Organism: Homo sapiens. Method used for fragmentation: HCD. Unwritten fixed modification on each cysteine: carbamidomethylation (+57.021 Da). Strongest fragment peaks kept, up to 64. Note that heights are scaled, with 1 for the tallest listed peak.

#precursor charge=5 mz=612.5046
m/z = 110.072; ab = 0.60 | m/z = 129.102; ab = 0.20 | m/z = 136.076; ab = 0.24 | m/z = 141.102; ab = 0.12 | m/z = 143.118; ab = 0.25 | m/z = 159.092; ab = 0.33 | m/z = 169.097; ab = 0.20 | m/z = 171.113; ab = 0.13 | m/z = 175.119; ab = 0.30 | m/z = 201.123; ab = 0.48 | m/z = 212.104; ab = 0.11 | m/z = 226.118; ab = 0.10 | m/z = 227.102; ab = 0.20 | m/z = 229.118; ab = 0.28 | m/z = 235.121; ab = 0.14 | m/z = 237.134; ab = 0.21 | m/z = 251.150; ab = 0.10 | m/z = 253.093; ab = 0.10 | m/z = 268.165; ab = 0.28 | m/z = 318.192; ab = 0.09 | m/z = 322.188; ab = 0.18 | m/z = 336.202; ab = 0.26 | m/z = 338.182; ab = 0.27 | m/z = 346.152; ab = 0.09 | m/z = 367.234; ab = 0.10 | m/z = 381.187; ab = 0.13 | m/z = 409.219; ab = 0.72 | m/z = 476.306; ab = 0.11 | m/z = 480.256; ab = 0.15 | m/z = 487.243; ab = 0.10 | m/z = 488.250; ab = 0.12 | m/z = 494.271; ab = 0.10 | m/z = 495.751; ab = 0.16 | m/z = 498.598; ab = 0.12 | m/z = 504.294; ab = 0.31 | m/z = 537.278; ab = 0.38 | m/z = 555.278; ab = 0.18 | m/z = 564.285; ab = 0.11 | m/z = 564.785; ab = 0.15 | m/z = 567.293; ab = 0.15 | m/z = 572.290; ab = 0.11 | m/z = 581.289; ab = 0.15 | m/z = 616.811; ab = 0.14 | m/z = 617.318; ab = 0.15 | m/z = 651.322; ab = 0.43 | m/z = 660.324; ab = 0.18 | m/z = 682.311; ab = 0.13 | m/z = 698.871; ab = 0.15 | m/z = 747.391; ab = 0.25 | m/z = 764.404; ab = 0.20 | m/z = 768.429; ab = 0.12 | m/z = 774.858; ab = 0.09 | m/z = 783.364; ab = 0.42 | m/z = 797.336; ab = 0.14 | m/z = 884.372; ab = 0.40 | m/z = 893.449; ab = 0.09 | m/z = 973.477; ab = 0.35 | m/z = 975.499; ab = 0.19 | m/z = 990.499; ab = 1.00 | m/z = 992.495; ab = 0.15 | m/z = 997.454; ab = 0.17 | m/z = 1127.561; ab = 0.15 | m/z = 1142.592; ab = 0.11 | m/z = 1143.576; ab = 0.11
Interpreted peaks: 175.119 -> y1, 338.182 -> y2, 409.219 -> y3, 480.256 -> y4, 537.278 -> y5, 651.322 -> y6, 764.404 -> y7, 893.449 -> y8, 990.499 -> y9, 495.751 -> y9++, 1127.561 -> y10, 564.285 -> y10++, 698.871 -> y13++, 747.391 -> y14++, 498.598 -> y14+++, 381.187 -> b3, 494.271 -> b4, 975.499 -> b9, 488.250 -> b9++, 581.289 -> b10++, 616.811 -> b11++, 660.324 -> b12++, 783.364 -> b14++, 973.477 -> y9-NH3, 487.243 -> y9-NH3++, 555.278 -> y10-H2O++, 226.118 -> b2-H2O, 227.102 -> b2-NH3, 1143.576 -> b10-H2O, 572.290 -> b10-H2O++, 774.858 -> b14-NH3++, 141.102 -> internal PA-CO, 143.118 -> internal AV-CO, 169.097 -> internal PA, 171.113 -> internal AV, 235.121 -> internal HP, 237.134 -> internal VH, 251.150 -> internal HL, 253.093 -> internal DH, 268.165 -> internal PAV, 336.202 -> internal VVH, 367.234 -> internal PAVV, 504.294 -> internal PAVVH, 110.072 -> H immonium, 136.076 -> Y immonium, 159.092 -> W immonium, 564.785 -> y10++ isotope, 617.318 -> b11++ isotope
Interpretation: KDHLTAATHWASMDPAVVHPELNGAAYR (prob. 0.99)
Modified residues: none | Molecular formula: C135H204N40O40S | Theoretical neutral mass: 3057.4879 Da | Intensity explained: 79% | Bonds covered: 18 of 27 | Neutral mass: 3057.487 Da | Order taken from the database: K1-H3, T5-H9, M13-D14, A16-V18